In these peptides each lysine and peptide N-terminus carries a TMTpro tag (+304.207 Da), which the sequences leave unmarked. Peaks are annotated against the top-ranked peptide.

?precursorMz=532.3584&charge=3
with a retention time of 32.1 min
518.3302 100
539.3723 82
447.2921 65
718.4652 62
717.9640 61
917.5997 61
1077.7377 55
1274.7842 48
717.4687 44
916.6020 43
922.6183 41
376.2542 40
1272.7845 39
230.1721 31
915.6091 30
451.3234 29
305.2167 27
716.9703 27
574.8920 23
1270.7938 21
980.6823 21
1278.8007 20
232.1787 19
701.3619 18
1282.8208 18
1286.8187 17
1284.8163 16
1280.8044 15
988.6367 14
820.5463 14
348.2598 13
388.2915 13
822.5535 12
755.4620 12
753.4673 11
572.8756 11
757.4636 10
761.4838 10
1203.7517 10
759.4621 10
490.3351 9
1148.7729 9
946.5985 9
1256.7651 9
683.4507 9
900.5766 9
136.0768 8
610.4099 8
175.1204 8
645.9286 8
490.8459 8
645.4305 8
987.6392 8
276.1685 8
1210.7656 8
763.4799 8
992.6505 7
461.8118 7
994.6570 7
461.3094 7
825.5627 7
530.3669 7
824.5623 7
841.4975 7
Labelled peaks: 451.3234 [y1 +K], 980.6823 [y3 +PK], 490.8459 [y3 2+], 1077.7377 [y4 +P], 539.3723 [y4 2+], 1148.7729 [y5 +A], 574.8920 [y5 2+], 610.4099 [y6 2+ +A], 376.2542 [b1 +A], 447.2921 [b2 +A], 518.3302 [b3 +A], 572.8756 [b6 2+ +PPK], 348.2598 [a1], 490.3351 [a3], 305.2167 [intact tag]
Putative IDs:
  AAAPPKK - 0.98
Molecular formula: C55[13C]21H130N12[15N]6O17
Calculated mass: 1594.0388 Da
Share of listed intensity explained: 36%
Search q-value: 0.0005
Precursor neutral mass: 1594.053 Da

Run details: The sample was taken from Mus musculus. Enzyme: trypsin. The instrument was Orbitrap Exploris 480, and the fragmentation method was HCD.